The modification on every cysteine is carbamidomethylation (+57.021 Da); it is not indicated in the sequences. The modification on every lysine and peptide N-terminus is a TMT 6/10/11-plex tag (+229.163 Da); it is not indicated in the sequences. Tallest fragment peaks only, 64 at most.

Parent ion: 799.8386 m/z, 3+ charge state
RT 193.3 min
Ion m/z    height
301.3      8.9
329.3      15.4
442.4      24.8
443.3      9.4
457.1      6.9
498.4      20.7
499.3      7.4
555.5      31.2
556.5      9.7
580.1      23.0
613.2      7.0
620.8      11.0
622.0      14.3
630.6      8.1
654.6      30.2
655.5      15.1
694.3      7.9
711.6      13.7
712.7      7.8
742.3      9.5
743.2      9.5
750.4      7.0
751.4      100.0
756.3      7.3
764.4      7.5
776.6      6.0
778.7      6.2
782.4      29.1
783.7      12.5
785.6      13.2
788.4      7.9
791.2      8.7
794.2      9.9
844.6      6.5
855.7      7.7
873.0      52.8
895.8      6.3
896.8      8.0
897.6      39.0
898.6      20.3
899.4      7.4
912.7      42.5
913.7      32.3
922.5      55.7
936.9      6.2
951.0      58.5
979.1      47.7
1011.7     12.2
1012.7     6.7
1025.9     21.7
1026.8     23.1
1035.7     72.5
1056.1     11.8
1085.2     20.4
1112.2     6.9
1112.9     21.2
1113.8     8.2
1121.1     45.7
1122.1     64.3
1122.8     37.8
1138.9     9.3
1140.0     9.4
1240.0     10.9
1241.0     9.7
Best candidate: VLLVGADNFTLLGKPLLR
ID confidence: 99%
PTMs: only the fixed ones
Elemental formula: C107[13C]8H195N25[15N]2O27
Mass error: +0.6 ppm
Intensity explained: 60%
Backbone bonds with an ion: 15 of 17
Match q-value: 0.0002
From protein: Large ribosomal subunit protein bL21m (Mrpl21, Q9D1N9)
Position in protein: 137-154
Organism: Mus musculus
Measured neutral mass: 2396.494 Da
Peak labels: 498.4 -> y4, 855.7 -> y5, 912.7 -> y6, 1025.9 -> y7, 1138.9 -> y8, 1240.0 -> y9, 620.8 -> y9 2+, 694.3 -> y10 2+, 751.4 -> y11 2+, 873.0 -> y14 2+, 922.5 -> y15 2+, 979.1 -> y16 2+, 329.3 -> b1, 442.4 -> b2, 555.5 -> b3, 654.6 -> b4, 711.6 -> b5, 897.6 -> b7, 1011.7 -> b8, 580.1 -> b9 2+, 630.6 -> b10 2+, 951.0 -> b14 2+, 1056.1 -> b16 2+, 1112.2 -> b17 2+, 895.8 -> y6-NH3, 301.3 -> a1, 794.2 -> precursor-H2O 3+, 443.3 -> b2 iso1, 499.3 -> y4 iso1, 556.5 -> b3 iso1, 655.5 -> b4 iso1, 712.7 -> b5 iso1, 898.6 -> b7 iso1, 1012.7 -> b8 iso1, 1241.0 -> y9 iso1

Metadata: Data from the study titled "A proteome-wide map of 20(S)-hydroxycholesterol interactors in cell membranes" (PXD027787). The material is from Mus musculus. Experimental condition: strain: NIH3T3; material: cell lysate; extract: biotinylated 20(S)-hydroxycholesterol probe pulldown; method: TMT10plex labelling, real-time search. The protease used was trypsin. These are CID spectra. Low-resolution MS/MS; allow 0.5 m/z on fragment masses.